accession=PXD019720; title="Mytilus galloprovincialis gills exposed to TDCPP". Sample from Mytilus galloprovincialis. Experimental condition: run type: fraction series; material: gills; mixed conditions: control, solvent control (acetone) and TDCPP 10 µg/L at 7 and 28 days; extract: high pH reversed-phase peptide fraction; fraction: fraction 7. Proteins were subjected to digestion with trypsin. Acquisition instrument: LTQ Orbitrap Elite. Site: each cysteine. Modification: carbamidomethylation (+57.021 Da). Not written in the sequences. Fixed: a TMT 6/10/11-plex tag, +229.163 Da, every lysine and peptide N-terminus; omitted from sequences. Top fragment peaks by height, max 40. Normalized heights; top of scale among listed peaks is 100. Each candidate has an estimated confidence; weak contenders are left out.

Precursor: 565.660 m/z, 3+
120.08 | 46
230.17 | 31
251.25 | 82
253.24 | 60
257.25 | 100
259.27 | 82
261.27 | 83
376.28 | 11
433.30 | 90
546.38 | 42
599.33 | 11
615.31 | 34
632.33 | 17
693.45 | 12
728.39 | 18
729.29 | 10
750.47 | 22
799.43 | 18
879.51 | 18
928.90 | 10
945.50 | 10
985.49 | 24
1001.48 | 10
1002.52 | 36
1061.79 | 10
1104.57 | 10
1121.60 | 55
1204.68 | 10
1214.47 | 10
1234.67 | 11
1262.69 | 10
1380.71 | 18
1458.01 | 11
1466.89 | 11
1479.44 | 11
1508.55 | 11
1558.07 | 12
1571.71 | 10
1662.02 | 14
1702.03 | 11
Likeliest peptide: MRDIAEGFLGK (prob. 0.99)
Mods: only the fixed ones
Chemical formula: C70[13C]8H129N17[15N]2O20S
Bond coverage: 7 of 10
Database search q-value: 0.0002
Order taken from the database: M1-D3, I4-A5
Annotation: 433.30 [y2] | 120.08 [imm(F)] | 546.38 [y3] | 1002.52 [b7] | 615.31 [b3-NH3] | 230.17 [tag ion] | 985.49 [b7-NH3] | 750.47 [y5] | 728.39 [b4-NH3] | 879.51 [y6] | 799.43 [b5-NH3] | 632.33 [b3] | 693.45 [y4] | 376.28 [y1] | 1234.67 [a9] | 945.50 [b6] | 1262.69 [b9]